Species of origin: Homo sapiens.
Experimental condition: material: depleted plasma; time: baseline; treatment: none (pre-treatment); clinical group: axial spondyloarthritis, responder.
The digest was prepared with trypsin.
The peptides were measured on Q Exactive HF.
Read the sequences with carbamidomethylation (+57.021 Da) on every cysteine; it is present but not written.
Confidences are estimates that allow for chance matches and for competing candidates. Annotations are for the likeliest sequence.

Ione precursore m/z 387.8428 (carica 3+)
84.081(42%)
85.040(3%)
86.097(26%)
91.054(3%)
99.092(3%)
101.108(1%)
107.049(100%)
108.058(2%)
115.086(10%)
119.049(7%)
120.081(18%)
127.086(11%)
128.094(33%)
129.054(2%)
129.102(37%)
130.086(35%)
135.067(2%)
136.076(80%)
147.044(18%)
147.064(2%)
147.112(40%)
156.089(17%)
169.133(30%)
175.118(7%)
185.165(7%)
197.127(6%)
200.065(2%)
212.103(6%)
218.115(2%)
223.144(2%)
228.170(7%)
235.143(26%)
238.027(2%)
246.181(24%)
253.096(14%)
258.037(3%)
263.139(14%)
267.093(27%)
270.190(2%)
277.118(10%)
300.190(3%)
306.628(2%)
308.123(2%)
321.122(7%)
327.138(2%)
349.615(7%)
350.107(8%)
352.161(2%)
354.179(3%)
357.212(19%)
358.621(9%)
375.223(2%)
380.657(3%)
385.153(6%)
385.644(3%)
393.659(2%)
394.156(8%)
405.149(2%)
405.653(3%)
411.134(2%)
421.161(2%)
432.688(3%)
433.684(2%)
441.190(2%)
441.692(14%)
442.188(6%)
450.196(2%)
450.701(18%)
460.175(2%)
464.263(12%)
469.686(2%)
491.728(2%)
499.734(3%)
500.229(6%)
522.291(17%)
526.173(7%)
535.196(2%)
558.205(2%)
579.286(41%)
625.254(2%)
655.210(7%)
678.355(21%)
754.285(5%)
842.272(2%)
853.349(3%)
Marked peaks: -
ID: no confident match
Neutral mass: 1160.507 Da